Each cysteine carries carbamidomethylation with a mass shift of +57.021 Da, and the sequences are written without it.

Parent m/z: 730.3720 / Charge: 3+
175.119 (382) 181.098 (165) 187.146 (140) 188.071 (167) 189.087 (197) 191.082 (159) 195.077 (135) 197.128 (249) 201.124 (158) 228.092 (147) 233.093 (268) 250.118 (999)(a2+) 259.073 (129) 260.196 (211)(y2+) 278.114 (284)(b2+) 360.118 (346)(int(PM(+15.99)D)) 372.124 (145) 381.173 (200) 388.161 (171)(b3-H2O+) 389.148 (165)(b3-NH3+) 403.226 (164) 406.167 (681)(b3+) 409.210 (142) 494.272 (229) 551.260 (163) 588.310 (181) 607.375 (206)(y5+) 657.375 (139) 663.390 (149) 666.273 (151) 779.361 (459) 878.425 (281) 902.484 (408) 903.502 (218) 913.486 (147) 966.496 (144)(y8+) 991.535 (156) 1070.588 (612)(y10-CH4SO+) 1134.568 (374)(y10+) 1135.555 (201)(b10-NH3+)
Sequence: NYQLTSGYKPAPM(+15.99)DLSFIK
Match probability: 90%
Elemental formula: C100H153N23O30S | Matched intensity: 44% | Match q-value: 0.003 | Species: Mus musculus | Observed mass: 2188.094 Da

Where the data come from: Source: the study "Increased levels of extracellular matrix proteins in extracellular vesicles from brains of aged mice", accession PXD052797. Biological source: Mus musculus. The study asks how aging changes the amount and protein cargo of extracellular vesicles in the mouse brain. EV fractions were isolated from hemibrains of 4-, 12- and 22-month-old mice (6 per age, both sexes) and profiled by label-free proteomics. The protease here was trypsin. MS used: Q Exactive HF.